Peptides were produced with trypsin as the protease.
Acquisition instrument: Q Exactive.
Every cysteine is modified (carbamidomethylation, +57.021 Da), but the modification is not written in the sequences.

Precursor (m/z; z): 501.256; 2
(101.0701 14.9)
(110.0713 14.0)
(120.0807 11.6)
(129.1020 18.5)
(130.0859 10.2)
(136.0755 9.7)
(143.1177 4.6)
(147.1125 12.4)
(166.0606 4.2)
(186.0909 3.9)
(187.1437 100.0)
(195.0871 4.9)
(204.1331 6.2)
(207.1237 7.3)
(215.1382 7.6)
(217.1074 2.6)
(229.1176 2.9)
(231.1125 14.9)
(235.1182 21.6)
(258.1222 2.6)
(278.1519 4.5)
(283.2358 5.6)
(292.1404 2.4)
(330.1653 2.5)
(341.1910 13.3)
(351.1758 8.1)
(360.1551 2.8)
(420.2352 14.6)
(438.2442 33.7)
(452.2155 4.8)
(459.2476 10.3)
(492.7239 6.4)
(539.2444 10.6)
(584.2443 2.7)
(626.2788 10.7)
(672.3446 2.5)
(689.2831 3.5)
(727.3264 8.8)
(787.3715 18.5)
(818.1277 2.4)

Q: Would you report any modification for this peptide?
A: No, there is none to report.

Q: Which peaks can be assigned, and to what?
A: 147.1125 (y1 +K), 204.1331 (y2 +G), 341.1910 (y3 +H), 438.2442 (y4 +P), 672.3446 (y6 +AY), 787.3715 (y7 +D), 215.1382 (b2 +TL), 330.1653 (b3 +D), 129.1020 (y1-H2O), 130.0859 (y1-NH3), 420.2352 (y4-H2O), 187.1437 (a2), 195.0871 (internal-HG), 207.1237 (internal-PH-CO), 229.1176 (internal-LD), 235.1182 (internal-PH), 292.1404 (internal-PHG), 110.0713 (immonium H), 136.0755 (immonium Y)

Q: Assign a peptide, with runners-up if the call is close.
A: TLDAYPHGK (confident)
Further peaks fit a co-eluting peptide: QFTSSSSMK [z=2] - 278.1519 (y2), 452.2155 (y4), 539.2444 (y5), 626.2788 (y6), 727.3264 (y7)